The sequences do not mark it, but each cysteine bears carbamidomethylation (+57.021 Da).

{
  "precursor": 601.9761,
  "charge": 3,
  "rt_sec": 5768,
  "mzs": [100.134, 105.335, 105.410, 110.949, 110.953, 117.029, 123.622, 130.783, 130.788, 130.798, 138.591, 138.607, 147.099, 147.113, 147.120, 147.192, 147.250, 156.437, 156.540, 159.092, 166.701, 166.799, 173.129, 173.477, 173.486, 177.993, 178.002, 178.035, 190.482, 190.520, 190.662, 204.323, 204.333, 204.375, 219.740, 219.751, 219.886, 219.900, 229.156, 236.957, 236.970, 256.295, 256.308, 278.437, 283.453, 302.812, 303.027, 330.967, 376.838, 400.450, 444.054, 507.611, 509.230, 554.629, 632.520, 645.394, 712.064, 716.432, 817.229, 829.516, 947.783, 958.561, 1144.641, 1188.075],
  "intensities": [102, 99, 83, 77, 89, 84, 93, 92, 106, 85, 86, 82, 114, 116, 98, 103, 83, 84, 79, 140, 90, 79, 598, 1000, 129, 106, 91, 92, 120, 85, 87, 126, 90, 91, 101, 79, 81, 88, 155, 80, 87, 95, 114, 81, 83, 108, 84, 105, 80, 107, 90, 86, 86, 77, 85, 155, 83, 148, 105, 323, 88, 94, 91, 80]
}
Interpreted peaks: y1 +K = 147.113, y6 = 645.394, y7 +A = 716.432, y8 +L = 829.516, y9 +E = 958.561, y10 +W = 1144.641, y2-NH3 = 229.156, a2 = 173.129, imm(W) = 159.092
Possible identities:
#1 SIGSDEAWELATNALVK, 0.90
Chemical formula: C79H126N20O28; Monoisotopic mass: 1802.9050 Da; Share of listed intensity explained: 23%; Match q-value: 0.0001; From protein: Threonine--tRNA ligase (thrS, Q728R5); Protein positions: 425-441; Species: Nitratidesulfovibrio vulgaris; Stretches of unproven order: S1-A7, T12-V16

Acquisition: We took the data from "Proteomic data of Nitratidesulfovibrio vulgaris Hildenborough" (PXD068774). Biological source: Nitratidesulfovibrio vulgaris str. Hildenborough. Proteins were digested with trypsin. Fragmentation was carried out by HCD, with Orbitrap Fusion as the instrument.